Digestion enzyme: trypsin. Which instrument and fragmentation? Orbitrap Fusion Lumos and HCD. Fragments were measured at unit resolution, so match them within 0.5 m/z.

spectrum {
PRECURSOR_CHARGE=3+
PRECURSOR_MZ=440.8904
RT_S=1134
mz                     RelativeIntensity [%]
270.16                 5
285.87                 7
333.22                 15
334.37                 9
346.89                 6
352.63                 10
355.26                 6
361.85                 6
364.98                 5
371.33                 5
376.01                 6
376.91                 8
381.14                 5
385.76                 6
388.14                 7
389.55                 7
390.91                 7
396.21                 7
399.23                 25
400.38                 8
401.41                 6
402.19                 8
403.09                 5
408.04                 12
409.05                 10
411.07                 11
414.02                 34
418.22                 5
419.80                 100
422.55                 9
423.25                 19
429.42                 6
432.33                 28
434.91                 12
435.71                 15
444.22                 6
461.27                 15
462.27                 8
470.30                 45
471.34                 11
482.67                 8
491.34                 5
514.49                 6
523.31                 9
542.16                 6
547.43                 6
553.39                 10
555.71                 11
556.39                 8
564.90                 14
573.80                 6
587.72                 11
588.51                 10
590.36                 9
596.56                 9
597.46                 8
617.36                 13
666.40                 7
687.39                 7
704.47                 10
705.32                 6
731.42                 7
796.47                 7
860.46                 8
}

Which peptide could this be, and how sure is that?
RIEAM[Oxidation]NEKGEK
ID confidence: confident
Other possibilities: none found

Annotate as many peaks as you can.
333.22 is y3, 461.27 is y4, 590.36 is y5, 704.47 is y6, 352.63 is y6²⁺, 270.16 is b2, 399.23 is b3, 470.30 is b4, 617.36 is b5, 731.42 is b6, 860.46 is b7, 523.31 is b9²⁺, 587.72 is b10²⁺, 687.39 is y6-NH3, 371.33 is a3, 434.91 is precursor-H2O³⁺, 400.38 is b3 13C, 471.34 is b4 13C, 705.32 is y6 13C